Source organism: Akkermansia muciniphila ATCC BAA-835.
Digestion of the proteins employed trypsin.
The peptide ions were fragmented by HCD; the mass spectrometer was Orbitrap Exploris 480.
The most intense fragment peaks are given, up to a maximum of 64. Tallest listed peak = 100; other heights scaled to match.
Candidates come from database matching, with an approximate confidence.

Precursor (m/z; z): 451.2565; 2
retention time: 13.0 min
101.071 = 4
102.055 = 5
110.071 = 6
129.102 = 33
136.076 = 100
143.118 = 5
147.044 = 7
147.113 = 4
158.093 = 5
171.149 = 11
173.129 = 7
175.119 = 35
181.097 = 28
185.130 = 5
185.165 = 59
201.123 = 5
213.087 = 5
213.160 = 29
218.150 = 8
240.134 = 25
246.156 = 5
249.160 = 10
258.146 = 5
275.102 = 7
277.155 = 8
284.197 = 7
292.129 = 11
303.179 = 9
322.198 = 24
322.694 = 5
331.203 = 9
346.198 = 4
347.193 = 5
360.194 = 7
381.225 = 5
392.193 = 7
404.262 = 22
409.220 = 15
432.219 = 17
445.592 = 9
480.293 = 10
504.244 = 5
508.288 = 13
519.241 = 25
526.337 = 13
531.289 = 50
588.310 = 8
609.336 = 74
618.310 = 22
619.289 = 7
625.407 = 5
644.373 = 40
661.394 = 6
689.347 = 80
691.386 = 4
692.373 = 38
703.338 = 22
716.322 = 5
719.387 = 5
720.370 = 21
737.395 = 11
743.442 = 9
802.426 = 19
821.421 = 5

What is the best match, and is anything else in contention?
VLAVGDEAK
Probability correct: 0.90

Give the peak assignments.
ion	m/z
y1	147.11
y2	218.15
y3	347.19
y5	519.24
y6	618.31
y7	689.35
y8	802.43
b2	213.16
b3	284.20
y1-H2O	129.10
y2-NH3	201.12
a2	185.17
imm E	102.06
Likely co-fragmented peptide: GTVIVEGAR (2+), giving y1 175.12, y2 246.16, b3 258.15, y3 303.18, y4 432.22, y5 531.29, y6 644.37, y7 743.44